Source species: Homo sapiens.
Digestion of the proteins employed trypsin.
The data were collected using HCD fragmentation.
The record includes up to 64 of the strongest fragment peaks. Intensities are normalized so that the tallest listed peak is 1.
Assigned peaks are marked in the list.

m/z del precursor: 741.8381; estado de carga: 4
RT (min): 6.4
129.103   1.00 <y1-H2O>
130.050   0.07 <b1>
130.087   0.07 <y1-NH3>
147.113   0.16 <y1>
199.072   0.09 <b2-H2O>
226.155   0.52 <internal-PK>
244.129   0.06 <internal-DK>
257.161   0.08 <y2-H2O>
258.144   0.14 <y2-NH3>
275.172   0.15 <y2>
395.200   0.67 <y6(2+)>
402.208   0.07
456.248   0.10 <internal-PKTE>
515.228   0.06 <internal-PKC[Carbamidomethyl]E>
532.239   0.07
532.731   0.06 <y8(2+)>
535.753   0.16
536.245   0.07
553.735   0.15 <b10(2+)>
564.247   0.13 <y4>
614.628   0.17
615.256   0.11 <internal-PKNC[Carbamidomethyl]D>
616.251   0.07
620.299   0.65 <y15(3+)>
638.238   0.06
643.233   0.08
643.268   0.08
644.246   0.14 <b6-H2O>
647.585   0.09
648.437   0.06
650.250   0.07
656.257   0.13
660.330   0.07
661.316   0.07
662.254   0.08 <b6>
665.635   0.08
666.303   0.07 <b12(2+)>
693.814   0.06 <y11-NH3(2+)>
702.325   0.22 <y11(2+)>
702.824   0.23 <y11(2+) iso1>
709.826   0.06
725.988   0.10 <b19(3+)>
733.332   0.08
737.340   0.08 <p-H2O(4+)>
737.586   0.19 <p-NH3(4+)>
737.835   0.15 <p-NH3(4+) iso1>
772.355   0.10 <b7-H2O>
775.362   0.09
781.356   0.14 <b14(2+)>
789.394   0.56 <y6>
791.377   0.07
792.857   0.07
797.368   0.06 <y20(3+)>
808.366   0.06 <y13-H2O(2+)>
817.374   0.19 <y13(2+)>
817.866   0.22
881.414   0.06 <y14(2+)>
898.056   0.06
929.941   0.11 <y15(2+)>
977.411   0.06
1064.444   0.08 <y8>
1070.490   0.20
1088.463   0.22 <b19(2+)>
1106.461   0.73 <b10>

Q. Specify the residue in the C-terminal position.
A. The residue is lysine (K).

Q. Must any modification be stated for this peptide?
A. Yes, this peptide has acetylation on the N-terminus, carbamidomethylation on C18 and carbamidomethylation on C22.

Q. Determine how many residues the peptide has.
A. It contains 25 residues.

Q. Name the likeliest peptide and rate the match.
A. [Acetyl]-SSDDKSKSNDPKTEPKNC[Carbamidomethyl]DPKC[Carbamidomethyl]EQK [0.99]

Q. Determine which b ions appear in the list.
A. b1, b6, b10, b12, b14 and b19.

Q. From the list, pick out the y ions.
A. y1, y2, y4, y6, y8, y11, y13, y14, y15 and y20.

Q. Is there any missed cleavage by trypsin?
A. Yes, 5; the enzyme did not cut after K5, K7, K12, K16 and K21.

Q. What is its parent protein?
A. Late cornified envelope-like proline-rich protein 1 (LELP1, Q5T871), residues 2 to 26.